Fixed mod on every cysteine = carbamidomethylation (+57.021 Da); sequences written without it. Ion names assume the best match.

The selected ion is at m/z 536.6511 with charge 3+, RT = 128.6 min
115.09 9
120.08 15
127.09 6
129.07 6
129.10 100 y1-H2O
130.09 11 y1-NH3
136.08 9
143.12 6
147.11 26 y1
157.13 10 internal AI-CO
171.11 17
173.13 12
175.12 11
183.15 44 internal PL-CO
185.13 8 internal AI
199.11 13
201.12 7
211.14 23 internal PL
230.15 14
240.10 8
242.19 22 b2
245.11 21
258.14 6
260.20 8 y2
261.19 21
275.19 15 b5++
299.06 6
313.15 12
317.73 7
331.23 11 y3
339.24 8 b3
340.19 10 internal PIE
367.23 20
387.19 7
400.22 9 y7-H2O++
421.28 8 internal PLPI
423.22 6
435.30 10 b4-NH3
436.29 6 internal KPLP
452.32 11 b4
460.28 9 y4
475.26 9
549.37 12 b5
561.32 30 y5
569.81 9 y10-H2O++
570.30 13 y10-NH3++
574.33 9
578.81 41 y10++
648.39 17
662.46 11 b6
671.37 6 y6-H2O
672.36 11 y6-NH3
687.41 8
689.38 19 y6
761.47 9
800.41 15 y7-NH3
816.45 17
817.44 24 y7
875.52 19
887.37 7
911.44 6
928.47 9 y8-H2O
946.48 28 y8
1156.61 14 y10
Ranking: {"LKPLPIEQQTEAIK": 0.99}
Chemical formula: C73H126N18O22; Theoretical neutral mass: 1606.9294 Da; Precursor mass error: +1.3 ppm; Intensity explained: 64%; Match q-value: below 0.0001

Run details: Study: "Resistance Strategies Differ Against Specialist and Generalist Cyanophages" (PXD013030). Experimental condition: organism: Synechococcus; treatment: cyanophage infection. Proteolytic enzyme: trypsin. Measured on Q Exactive (HCD).